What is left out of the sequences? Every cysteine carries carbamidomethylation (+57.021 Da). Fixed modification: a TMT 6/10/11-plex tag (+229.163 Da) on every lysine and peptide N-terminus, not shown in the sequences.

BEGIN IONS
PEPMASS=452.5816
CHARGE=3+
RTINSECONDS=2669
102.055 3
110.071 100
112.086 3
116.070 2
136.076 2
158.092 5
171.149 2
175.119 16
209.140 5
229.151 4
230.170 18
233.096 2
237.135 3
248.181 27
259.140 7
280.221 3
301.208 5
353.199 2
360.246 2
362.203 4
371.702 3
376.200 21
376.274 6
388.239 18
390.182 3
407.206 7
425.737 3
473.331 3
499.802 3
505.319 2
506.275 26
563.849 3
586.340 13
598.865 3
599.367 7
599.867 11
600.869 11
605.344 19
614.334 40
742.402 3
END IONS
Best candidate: ASPEHVVMTR, very high
PTMs: only the fixed ones | Molecular formula: C55[13C]4H99N16[15N]O17S | Explained intensity: 77% | Bond coverage: 7 of 9 | Order not shown by the fragments: P3-E4, M8-T9
Peak annotations:
* 102.06 = immonium E
* 110.07 = immonium H
* 112.09 = immonium R-NH3
* 158.09 = y1-NH3
* 175.12 = y1
* 209.14 = internal-HV-CO
* 230.17 = intact tag
* 233.10 = internal-MT
* 237.14 = internal-HV
* 259.14 = y2-NH3
* 301.21 = b1
* 360.25 = a2
* 371.70 = y6 2+
* 376.20 = b5 2+
* 388.24 = b2
* 390.18 = y3-NH3
* 407.21 = y3
* 425.74 = b6 2+
* 506.28 = y4
* 586.34 = a4
* 605.34 = y5
* 614.33 = b4
* 742.40 = y6

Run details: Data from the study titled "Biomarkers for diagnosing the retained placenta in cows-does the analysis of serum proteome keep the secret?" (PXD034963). Source species: Bos taurus. The sample: material: serum; time: 12-24 h after calving; mixed groups: retained placenta and physiologic puerperium samples plus pooled internal standard. Protein cleavage by trypsin. Instrument: Q Exactive.